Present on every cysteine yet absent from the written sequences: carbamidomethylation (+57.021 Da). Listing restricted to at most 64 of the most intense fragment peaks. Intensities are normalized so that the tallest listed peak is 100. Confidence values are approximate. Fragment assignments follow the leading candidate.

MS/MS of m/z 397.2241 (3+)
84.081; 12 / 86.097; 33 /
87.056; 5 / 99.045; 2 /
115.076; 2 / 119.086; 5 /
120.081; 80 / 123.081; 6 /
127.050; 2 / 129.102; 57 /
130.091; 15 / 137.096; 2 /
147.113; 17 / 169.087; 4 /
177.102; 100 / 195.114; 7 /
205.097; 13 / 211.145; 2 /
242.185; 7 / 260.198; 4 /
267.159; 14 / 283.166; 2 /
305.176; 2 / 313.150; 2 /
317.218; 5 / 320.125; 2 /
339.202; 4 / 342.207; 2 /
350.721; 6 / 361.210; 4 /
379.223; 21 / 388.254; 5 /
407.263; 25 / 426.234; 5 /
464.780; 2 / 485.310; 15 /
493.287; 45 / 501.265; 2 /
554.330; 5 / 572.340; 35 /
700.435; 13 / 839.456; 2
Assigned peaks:
m/z 147.113: y1
m/z 260.198: y2
m/z 317.218: y3
m/z 388.254: y4
m/z 485.310: y5
m/z 572.340: y6
m/z 700.435: y7
m/z 350.721: y7++
m/z 407.263: y8++
m/z 464.780: y9++
m/z 493.287: y10++
m/z 205.097: b2
m/z 129.102: y1-H2O
m/z 242.185: y2-H2O
m/z 554.330: y6-H2O
m/z 342.207: y7-NH3++
m/z 177.102: a2
m/z 313.150: internal SPAG
m/z 320.125: internal FGD
m/z 339.202: internal PAGL
m/z 84.081: immonium K-NH3
m/z 86.097: immonium L/I
m/z 120.081: immonium F
Proposed sequence: GFGDLKSPAGLK
Confidence: 99%
Mods: none
Formula: C54H88N14O16
Calculated monoisotopic mass: 1188.6503 Da
Intensity explained: 83%
Cleavages seen: 10 of 11
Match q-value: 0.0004
Neutral mass: 1188.650 Da

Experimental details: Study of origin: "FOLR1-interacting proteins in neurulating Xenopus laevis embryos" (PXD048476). The sample under study is from Xenopus laevis. Cleaved with trypsin. What were the spectra measured on? Q Exactive.